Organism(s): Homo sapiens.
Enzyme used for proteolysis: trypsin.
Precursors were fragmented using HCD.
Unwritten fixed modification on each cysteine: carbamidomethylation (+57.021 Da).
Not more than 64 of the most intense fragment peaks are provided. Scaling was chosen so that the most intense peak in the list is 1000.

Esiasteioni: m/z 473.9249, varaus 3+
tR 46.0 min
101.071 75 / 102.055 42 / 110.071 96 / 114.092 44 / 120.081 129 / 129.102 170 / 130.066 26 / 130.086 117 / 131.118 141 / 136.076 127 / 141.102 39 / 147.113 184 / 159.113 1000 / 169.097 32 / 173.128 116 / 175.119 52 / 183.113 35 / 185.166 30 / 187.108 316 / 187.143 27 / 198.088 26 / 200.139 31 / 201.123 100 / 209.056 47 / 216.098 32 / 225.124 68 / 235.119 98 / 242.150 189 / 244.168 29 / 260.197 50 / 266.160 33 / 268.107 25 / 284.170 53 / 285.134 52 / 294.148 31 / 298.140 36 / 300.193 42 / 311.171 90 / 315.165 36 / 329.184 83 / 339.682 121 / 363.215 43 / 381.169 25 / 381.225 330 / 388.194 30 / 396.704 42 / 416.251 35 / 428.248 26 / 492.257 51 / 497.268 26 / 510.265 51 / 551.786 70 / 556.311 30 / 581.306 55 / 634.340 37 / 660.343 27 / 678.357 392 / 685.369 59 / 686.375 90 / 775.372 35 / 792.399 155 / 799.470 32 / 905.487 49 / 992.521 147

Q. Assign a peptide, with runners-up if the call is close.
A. SVLQSINPAEPHK (99%)

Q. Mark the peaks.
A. 101.071 is immonium Q, 102.055 is immonium E, 110.071 is immonium H, 129.102 is y1-H2O, 130.086 is y1-NH3, 147.113 is y1, 159.113 is a2, 169.097 is b2-H2O, 173.128 is internal SI-CO, 183.113 is internal SI-H2O, 187.108 is b2, 198.088 is internal QS-H2O, 201.123 is internal SI, 216.098 is internal QS, 235.119 is internal PH, 242.150 is internal LQ, 266.160 is y2-H2O, 284.170 is y2, 298.140 is internal PAE, 300.193 is b3, 311.171 is internal LQS-H2O, 315.165 is internal SIN, 329.184 is internal LQS, 339.682 is y6^2, 363.215 is y3-H2O, 381.225 is y3, 388.194 is y7-NH3^2, 396.704 is y7^2, 428.248 is b4, 492.257 is y4-H2O, 497.268 is b5-H2O, 510.265 is y4, 551.786 is y10-H2O^2, 581.306 is y5, 660.343 is y6-H2O, 678.357 is y6, 775.372 is y7-NH3, 792.399 is y7, 905.487 is y8, 992.521 is y9

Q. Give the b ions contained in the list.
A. b2, b3 and b4.